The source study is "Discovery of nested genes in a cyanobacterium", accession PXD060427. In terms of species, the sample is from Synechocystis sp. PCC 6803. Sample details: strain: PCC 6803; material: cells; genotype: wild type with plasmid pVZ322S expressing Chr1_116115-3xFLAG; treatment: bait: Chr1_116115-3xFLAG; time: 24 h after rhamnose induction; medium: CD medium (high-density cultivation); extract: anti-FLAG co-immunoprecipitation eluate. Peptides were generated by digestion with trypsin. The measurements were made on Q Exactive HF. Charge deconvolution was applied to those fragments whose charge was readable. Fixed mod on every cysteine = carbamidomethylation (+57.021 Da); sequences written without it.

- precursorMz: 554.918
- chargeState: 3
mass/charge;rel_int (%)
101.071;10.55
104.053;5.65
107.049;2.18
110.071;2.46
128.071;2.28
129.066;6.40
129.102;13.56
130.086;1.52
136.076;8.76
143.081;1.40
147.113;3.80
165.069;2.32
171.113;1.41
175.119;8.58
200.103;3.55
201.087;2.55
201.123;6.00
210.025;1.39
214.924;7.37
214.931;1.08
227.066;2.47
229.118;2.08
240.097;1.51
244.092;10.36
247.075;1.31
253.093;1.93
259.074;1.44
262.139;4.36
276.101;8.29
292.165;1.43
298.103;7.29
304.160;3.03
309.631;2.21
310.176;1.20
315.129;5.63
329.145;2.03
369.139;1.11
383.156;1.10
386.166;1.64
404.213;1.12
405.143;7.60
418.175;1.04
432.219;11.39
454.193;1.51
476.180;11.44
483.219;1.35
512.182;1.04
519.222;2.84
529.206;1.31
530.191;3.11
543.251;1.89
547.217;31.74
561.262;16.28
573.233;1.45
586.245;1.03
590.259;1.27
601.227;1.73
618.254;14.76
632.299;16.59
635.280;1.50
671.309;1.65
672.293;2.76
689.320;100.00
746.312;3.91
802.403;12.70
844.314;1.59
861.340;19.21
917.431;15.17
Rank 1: M(+15.99)QEAAAQDLGAEQER 99%
PTMs: oxidation on M1
Formula: C65H107N21O28S
Calculated mass: 1661.7315 Da
Share of listed intensity explained: 82%
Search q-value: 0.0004
Organism: Synechocystis sp.
Precursor neutral mass: 1661.732 Da
Residues whose order the peaks leave open: M1-Q2
Annotation: {"y1": 175.119, "y2": 304.160, "y3": 432.219, "y4": 561.262, "y5": 632.299, "y6": 689.320, "y7": 802.403, "y8": 917.431, "b2": 276.101, "b3": 405.143, "b4": 476.180, "b5": 547.217, "b6": 618.254, "b7": 746.312, "b8": 861.340, "y4-H2O": 543.251, "y6-H2O": 671.309, "y6-NH3": 672.293, "b2-NH3": 259.074, "b5-CH4SO": 483.219, "b5-H2O": 529.206, "b5-NH3": 530.191, "b6-NH3": 601.227, "b8-NH3": 844.314, "a5": 519.222, "a6": 590.259, "internal-GA": 129.066, "internal-AA": 143.081, "internal-LG": 171.113, "internal-AQ": 200.103, "internal-EA": 201.087, "internal-DL-CO": 201.123, "internal-DL": 229.118, "internal-QD": 244.092, "internal-AQD": 315.129, "internal-QEA": 329.145, "internal-AAQD": 386.166, "immonium Q": 101.071, "immonium M": 104.053}